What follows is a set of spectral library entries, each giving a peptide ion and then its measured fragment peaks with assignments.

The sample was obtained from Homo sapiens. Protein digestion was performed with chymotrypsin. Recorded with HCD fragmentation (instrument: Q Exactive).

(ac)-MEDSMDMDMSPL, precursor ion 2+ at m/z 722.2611
mz: 229.154; y: 100.00; label: y(2) / mz: 174.058; y: 16.37; label: b(1) / mz: 245.076; y: 13.22; label: internal ED / mz: 146.063; y: 13.02; label: a(1) / mz: 487.148; y: 11.87; label: b(4)-18 / mz: 314.097; y: 11.43; label: internal EDS-18 /
mz: 505.156; y: 10.61; label: b(4) / mz: 227.065; y: 9.78; label: internal ED-18 / mz: 316.187; y: 9.23; label: y(3) / mz: 303.100; y: 8.97; label: b(2) / mz: 418.125; y: 8.42; label: b(3) / mz: 578.179; y: 8.22 /
mz: 449.134; y: 8.08; label: internal DSMD / mz: 362.100; y: 7.43; label: internal DMD / mz: 560.166; y: 6.99 / mz: 493.141; y: 6.48; label: internal MDMD / mz: 618.196; y: 6.34; label: b(5)-18 / mz: 219.080; y: 6.24; label: internal SM /
mz: 580.176; y: 6.22 / mz: 334.107; y: 5.84; label: internal DSM / mz: 226.180; y: 5.54 / mz: 332.108; y: 5.26; label: internal EDS / mz: 513.022; y: 4.99 / mz: 562.169; y: 4.90 /
mz: 247.074; y: 4.79; label: internal MD / mz: 1274.002; y: 4.72 / mz: 202.625; y: 4.23 / mz: 203.066; y: 4.19; label: internal DS / mz: 668.953; y: 3.86 / mz: 342.200; y: 3.78 /
mz: 396.149; y: 3.76 / mz: 445.702; y: 3.49 / mz: 129.102; y: 3.47 / mz: 219.372; y: 3.47
How sure: near certain, 99%

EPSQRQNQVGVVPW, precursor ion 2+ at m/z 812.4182
mz: 302.150; y: 100.00; label: y(2) / mz: 1322.681; y: 47.75; label: b(12) / mz: 1294.686; y: 22.66; label: a(12) / mz: 1223.614; y: 11.82; label: b(11) / mz: 562.775; y: 9.62; label: b(10)(2+) / mz: 1304.671; y: 8.99; label: b(12)-18 /
mz: 475.725; y: 8.67; label: b(8)-18(2+) / mz: 612.310; y: 7.93; label: b(11)(2+) / mz: 401.218; y: 7.23; label: y(3) / mz: 205.097; y: 6.17; label: y(1) / mz: 1106.535; y: 5.96; label: b(10)-18 / mz: 553.770; y: 5.91; label: b(10)-18(2+) /
mz: 217.081; y: 5.62 / mz: 243.133; y: 5.10 / mz: 129.102; y: 5.01 / mz: 1276.666; y: 4.92 / mz: 120.081; y: 4.85 / mz: 1205.605; y: 4.31; label: b(11)-18 /
mz: 902.459; y: 4.11 / mz: 525.259; y: 4.08; label: b(9)-18(2+) / mz: 1128.556; y: 3.72 / mz: 721.341; y: 3.59 / mz: 598.310; y: 3.57 / mz: 1195.621; y: 3.43; label: a(11) /
mz: 1193.638; y: 3.31 / mz: 227.102; y: 3.15; label: b(2) / mz: 1067.521; y: 3.00; label: b(9) / mz: 197.128; y: 2.99; label: internal VP / mz: 950.444; y: 2.94; label: b(8)-18 / mz: 1124.545; y: 2.74; label: b(10) /
mz: 1275.630; y: 2.44 / mz: 968.464; y: 2.16 / mz: 420.209; y: 2.11 / mz: 728.400; y: 2.11 / mz: 1049.515; y: 2.07; label: b(9)-18 / mz: 374.170; y: 2.04 /
mz: 884.440; y: 2.00 / mz: 603.799; y: 1.97; label: b(11)-17(2+) / mz: 545.257; y: 1.95 / mz: 189.087; y: 1.89
How sure: near certain, 99%